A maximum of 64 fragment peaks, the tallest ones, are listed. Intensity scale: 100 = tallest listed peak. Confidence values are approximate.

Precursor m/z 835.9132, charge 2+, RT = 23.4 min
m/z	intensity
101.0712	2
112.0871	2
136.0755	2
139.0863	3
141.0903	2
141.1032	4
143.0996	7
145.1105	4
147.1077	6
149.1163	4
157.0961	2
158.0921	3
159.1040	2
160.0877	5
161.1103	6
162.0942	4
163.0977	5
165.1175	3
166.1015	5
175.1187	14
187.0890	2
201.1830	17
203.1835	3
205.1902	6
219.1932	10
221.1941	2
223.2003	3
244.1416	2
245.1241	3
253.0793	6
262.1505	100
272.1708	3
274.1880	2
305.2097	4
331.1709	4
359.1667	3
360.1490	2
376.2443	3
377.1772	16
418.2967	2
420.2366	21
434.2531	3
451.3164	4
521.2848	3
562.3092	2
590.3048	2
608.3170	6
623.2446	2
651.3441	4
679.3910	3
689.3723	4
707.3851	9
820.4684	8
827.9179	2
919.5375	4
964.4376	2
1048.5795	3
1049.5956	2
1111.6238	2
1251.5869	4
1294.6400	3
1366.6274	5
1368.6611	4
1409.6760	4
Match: (+304.21)-DTSVVVQM(+15.99)NDSR
Estimated probability: 55%
Competing matches: (+304.21)-DTSVVVQM(+15.99)DNSR (confidence 20%)
Measured neutral mass: 1669.812 Da
Annotated peaks under the best match: 101.0712 = immonium Q; 112.0871 = immonium R-NH3; 158.0921 = y1-NH3; 175.1187 = y1; 244.1416 = y2-H2O; 245.1241 = y2-NH3; 262.1505 = y2; 305.2097 = intact tag; 359.1667 = y3-H2O; 360.1490 = y3-NH3; 377.1772 = y3; 420.2366 = b1; 521.2848 = b2; 590.3048 = b3-H2O; 608.3170 = b3; 679.3910 = a4; 689.3723 = b4-H2O; 707.3851 = b4; 964.4376 = y8; 1251.5869 = y11; 1294.6400 = b9; 1409.6760 = b10

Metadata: Sample organism: Acanthochromis polyacanthus. Conditions of this sample: material: whole brain; time: juvenile, 5 weeks old; extract: protein, tryptic peptides, SCX fractionated; mixed channels: control and elevated CO2 (short-term, long-term, inter-generational) for sensitive and tolerant parental phenotypes. Enzyme: trypsin. The experiment used Q Exactive HF as its mass spectrometer.